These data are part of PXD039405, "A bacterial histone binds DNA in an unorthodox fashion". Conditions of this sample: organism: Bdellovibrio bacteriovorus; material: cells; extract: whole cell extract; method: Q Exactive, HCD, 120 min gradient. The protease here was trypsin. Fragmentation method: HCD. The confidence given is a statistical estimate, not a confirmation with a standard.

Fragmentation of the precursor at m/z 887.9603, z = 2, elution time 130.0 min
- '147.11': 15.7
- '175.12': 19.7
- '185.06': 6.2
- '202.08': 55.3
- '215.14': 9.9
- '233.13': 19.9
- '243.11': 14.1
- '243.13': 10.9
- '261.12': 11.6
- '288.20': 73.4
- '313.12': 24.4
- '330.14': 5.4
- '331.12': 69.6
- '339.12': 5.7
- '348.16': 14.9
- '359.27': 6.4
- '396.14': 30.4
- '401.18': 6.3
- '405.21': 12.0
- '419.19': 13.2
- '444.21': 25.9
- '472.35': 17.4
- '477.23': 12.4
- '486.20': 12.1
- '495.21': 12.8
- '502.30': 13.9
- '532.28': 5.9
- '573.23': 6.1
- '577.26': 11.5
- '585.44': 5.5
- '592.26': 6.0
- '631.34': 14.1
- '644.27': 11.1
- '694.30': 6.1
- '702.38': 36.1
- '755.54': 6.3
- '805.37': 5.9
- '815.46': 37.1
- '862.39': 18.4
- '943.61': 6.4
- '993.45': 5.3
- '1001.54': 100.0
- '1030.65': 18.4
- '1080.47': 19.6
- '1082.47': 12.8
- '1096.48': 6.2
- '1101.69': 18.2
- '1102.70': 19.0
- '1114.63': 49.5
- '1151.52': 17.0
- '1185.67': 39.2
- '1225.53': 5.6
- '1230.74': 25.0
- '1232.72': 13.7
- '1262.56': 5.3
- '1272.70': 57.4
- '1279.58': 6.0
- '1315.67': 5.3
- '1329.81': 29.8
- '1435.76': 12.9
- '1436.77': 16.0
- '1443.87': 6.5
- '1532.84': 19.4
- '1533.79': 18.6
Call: AGNPYSAIWIAEVDIR
How sure: 0.99
Alternatives: none in contention
Theoretical neutral mass: 1773.9050 Da
Mass error: +0.6 ppm
Matched intensity: 48%
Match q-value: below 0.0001
Taxon: Bdellovibrio bacteriovorus
Observed mass: 1773.906 Da
Fragment ions: y8 (1001.54) | y2 (288.20) | y11 (1272.70) | y9 (1114.63) | y10 (1185.67) | y7 (815.46) | y6 (702.38) | internal PY-CO (233.13) | y1 (175.12) | y12 isotope (1436.77) | internal PYS (348.16) | b3 (243.11) | y5 (631.34) | y4 (502.30) | internal PYSA (419.19) | y12 (1435.76) | b5-NH3 (486.20) | internal PY (261.12) | b7-NH3 (644.27) | b6-NH3 (573.23) | internal PYSAI (532.28) | internal PYS-H2O (330.14)
Probable second peptide in the scan: NSEIVEASSTGLLLLVK [z=2] - y1 (147.11) | b2 (202.08) | b3 (331.12) | y3 (359.27) | b4 (444.21) | y4 (472.35) | y5 (585.44) | y7 (755.54) | y9 (943.61) | y10 (1030.65) | y11 (1101.69) | y12 (1230.74)